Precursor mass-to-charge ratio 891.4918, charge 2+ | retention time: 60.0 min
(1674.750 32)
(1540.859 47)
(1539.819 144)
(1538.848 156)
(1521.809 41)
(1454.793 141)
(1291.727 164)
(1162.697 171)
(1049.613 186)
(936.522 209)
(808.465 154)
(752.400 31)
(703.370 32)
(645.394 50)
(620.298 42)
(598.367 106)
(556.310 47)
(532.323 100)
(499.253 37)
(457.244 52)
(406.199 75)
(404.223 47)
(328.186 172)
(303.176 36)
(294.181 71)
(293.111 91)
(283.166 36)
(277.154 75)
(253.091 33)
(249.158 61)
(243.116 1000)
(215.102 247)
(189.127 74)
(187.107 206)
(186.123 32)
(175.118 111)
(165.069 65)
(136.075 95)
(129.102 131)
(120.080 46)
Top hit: DVLYELLQYIKTQR
Certainty: 0.99
Competing matches: -
Chemical formula: C82H132N20O24
Theoretical neutral mass: 1780.9723 Da
Precursor error: -1.8 ppm
Explained intensity: 52%
Backbone bonds with an ion: 12 of 13
Neutral mass: 1780.969 Da
Order taken from the database: D1-V2
Assigned peaks: [(136.075, "imm. Y"), (175.118, "y1"), (187.107, "a2"), (215.102, "b2"), (249.158, "internal LY-CO"), (277.154, "internal LY"), (293.111, "internal YE"), (303.176, "y2"), (328.186, "b3"), (404.223, "y3"), (406.199, "internal LYE"), (532.323, "y4"), (620.298, "b5"), (645.394, "y5"), (808.465, "y6"), (936.522, "y7"), (1049.613, "y8"), (1162.697, "y9"), (1291.727, "y10"), (1454.793, "y11")]

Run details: The sample: run type: standard. The fragments were produced by HCD. Sample: chemically synthesised peptides.